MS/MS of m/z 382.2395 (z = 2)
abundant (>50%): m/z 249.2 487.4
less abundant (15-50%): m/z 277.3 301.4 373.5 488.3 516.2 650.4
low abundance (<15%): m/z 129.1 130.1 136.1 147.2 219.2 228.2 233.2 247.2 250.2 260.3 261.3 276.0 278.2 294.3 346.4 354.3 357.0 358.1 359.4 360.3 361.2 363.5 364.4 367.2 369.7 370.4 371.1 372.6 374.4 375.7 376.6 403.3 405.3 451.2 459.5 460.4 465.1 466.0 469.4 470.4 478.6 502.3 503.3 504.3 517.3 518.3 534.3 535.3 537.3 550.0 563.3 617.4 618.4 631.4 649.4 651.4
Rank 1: FIGSVLK, 30% / AFVSVLK, 30% / anything else, 40%
Different peptides fit this precursor.
Measured neutral mass: 762.464 Da
Assigned peaks under the best match: 373.5 [p-H2O++]; 359.4 [y3]; 147.2 [y1]; 504.3 [b5]; 617.4 [b6]; 261.3 [b2]; 405.3 [b4]; 260.3 [y2]; 130.1 [y1-NH3]; 233.2 [a2]; 360.3 [y3 M+1]; 618.4 [b6 M+1]

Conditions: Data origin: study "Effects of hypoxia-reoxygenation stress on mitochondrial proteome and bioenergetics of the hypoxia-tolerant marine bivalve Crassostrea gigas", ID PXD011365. The sample under study is from Magallana gigas. The protease used was trypsin. Fragment m/z values are accurate only to about 0.5.